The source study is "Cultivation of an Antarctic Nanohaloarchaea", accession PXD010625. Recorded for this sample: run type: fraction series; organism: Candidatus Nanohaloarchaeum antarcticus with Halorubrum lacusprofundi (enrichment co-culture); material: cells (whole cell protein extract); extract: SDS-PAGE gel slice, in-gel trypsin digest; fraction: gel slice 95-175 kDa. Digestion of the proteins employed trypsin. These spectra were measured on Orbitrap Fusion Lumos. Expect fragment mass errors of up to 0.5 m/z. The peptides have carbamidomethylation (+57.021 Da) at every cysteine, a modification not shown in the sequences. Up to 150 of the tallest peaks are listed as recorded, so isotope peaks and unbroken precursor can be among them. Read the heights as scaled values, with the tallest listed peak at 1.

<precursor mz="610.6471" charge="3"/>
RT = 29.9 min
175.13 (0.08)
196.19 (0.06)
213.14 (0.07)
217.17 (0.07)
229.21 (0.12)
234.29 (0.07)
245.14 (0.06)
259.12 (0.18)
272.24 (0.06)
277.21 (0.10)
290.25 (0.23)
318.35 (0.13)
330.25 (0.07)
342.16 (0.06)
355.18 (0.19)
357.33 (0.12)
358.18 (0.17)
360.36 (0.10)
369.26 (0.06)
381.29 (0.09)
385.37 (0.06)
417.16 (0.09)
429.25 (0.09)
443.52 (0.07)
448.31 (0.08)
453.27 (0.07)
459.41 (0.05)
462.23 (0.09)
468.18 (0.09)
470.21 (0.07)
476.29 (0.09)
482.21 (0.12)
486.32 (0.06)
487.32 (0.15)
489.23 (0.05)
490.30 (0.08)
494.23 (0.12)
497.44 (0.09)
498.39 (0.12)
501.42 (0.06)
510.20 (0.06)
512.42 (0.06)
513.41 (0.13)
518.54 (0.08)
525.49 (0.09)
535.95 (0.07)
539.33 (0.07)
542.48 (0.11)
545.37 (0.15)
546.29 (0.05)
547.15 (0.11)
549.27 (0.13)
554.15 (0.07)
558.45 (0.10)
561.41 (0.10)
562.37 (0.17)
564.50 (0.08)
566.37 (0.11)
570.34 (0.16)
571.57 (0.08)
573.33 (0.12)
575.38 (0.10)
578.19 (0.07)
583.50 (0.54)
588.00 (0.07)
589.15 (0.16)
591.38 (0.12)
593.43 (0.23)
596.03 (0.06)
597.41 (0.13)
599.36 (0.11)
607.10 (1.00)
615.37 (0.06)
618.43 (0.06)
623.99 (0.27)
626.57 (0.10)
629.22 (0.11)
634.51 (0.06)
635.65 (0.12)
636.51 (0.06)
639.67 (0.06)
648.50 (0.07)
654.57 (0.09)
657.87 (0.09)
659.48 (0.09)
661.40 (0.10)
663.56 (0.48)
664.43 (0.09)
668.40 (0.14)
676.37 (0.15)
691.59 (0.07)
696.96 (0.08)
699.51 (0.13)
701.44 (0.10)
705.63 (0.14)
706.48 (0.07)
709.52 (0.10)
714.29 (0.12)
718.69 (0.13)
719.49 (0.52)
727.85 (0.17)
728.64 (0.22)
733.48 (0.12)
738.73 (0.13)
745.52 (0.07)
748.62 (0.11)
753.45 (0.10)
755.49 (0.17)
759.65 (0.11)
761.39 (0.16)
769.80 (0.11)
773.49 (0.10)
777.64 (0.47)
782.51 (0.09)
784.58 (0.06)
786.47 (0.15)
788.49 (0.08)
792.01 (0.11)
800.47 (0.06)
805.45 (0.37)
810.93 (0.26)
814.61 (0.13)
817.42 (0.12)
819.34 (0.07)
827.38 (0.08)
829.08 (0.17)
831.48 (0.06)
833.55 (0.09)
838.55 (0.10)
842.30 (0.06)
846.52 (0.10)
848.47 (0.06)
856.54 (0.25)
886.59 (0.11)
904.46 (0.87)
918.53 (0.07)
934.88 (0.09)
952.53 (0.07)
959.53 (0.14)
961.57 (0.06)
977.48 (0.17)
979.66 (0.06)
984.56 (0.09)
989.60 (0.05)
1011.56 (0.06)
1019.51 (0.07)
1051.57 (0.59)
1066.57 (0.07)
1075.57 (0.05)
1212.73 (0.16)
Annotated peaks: 607.10 -> y10²⁺, 719.49 -> y6, 663.56 -> y11²⁺, 777.64 -> y13²⁺, 856.54 -> y7, 259.12 -> b2-H2O, 727.85 -> y12²⁺, 358.18 -> b3-H2O or b6²⁺, 1212.73 -> y10, 494.23 -> y4, 558.45 -> y9²⁺, 846.52 -> b7, 277.21 -> b2, 984.56 -> y8, 381.29 -> y3, 234.29 -> y2, 217.17 -> y2-NH3, 618.43 -> b5
Assignment: EM[Oxidation]VELPMKHPQIFSK - confident
Calculated monoisotopic mass: 1828.9216 Da | Error: -1.1 ppm | Backbone bonds with an ion: 11 of 14 | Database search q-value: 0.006 | Neutral mass: 1828.919 Da | Order taken from the database: E1-M2, P10-Q11, S14-K15